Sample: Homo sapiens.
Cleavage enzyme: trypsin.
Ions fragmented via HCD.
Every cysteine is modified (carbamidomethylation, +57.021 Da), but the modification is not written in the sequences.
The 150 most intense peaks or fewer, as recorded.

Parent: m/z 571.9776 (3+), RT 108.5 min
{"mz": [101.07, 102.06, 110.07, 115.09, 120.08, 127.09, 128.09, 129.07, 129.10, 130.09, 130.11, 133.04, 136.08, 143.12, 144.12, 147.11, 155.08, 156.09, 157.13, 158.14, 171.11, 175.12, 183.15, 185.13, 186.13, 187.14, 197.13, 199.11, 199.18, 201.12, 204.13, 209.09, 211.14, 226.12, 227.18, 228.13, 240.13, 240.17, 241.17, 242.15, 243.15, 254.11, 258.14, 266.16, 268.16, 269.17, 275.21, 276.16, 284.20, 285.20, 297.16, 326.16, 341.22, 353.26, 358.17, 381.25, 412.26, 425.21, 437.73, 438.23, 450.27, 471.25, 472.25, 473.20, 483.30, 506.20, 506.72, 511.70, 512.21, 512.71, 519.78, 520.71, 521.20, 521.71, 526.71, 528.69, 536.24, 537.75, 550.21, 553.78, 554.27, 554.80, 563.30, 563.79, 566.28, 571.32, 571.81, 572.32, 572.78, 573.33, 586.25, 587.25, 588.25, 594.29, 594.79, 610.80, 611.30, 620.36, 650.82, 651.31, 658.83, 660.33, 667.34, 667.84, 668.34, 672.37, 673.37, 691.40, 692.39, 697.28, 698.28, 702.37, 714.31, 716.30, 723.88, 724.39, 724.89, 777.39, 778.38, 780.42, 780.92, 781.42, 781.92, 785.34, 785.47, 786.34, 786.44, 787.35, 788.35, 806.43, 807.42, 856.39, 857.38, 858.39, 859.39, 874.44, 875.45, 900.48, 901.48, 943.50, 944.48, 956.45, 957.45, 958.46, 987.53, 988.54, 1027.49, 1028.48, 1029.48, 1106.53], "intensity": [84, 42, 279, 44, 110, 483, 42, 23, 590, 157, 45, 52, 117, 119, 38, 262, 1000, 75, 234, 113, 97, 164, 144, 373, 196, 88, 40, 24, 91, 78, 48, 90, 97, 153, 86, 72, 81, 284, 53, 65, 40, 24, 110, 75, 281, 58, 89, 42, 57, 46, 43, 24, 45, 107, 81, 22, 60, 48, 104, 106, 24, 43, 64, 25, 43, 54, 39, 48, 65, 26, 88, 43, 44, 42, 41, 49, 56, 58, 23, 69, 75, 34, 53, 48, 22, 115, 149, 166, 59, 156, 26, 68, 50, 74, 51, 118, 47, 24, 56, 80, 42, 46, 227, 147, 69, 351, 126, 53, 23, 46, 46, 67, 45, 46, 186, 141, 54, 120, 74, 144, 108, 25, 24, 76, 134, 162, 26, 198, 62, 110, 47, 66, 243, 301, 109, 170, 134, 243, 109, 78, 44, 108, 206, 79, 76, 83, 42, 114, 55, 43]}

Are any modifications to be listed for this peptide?
No, nothing to report.

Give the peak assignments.
imm(H) 110.07; a2+ 127.09; a2+ M+1 128.09; y1-H2O+ 129.10; y1-NH3+ 130.09; y1-H2O+ M+1 130.11; imm(Y) 136.08; y1+ 147.11; b2+ 155.08; b2+ M+1 156.09; a3+ 240.17; a3+ M+1 241.17; b3+ 268.16; b3+ M+1 269.17; y2+ 275.21; int(LLN) 341.22; a4+ 353.26; b4+ 381.25; y3+ 412.26; y8++ 472.25; y4+ 483.30; y9++ 553.78; y10++ 610.80; y10++ M+1 611.30; y5+ 620.36; y11-NH3++ 658.83; y11++ 667.34; y11++ M+1 667.84; y11++ M+2 668.34; y6+ 691.40; y12++ 723.88; y12++ M+1 724.39; y12++ M+2 724.89; y13++ 780.42; y13++ M+1 780.92; y13++ M+2 781.42; y13++ M+3 781.92; y7+ 806.43; y7+ M+1 807.42; y9+ 1106.53

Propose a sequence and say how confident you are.
GPLLLNYHDAHAHKK [confident, 99%]

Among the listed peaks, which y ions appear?
y1, y2, y3, y4, y5, y6, y7, y8, y9, y10, y11, y12 and y13.

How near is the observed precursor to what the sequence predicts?
The m/z calculates to 571.9776, so the error is -0.1 ppm.

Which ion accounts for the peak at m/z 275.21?
At m/z 275.21 the ion is y2+, which denotes the last 2 residues (KK), charge 1+.